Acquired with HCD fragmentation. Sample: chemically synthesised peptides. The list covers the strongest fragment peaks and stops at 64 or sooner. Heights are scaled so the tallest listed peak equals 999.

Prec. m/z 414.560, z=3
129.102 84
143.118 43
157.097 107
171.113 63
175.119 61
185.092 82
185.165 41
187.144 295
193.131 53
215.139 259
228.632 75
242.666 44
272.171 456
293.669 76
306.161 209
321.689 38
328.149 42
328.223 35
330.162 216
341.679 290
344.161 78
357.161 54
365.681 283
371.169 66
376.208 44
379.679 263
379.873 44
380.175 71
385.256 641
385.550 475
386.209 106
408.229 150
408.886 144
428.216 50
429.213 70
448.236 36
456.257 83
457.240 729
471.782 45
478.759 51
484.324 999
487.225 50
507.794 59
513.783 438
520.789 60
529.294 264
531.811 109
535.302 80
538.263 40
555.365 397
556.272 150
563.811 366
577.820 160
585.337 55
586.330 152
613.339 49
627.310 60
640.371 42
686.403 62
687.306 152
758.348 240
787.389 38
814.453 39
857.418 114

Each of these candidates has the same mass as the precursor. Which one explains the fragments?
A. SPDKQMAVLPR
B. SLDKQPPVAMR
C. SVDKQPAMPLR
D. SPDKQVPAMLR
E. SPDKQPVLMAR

SPDKQMAVLPR, candidate A.

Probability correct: 0.99
Fragment annotation: 175.12 = y1; 272.17 = y2; 385.26 = y3; 193.13 = y3 2+; 484.32 = y4; 242.67 = y4 2+; 555.37 = y5; 686.40 = y6; 814.45 = y7; 471.78 = y8 2+; 529.29 = y9 2+; 577.82 = y10 2+; 385.55 = y10 3+; 185.09 = b2; 428.22 = b4; 556.27 = b5; 687.31 = b6; 344.16 = b6 2+; 758.35 = b7; 379.68 = b7 2+; 857.42 = b8; 429.21 = b8 2+; 538.26 = b5-H2O; 371.17 = b7-NH3 2+; 157.10 = a2; 408.89 = p-NH3 3+; 143.12 = internal AV-CO; 171.11 = internal AV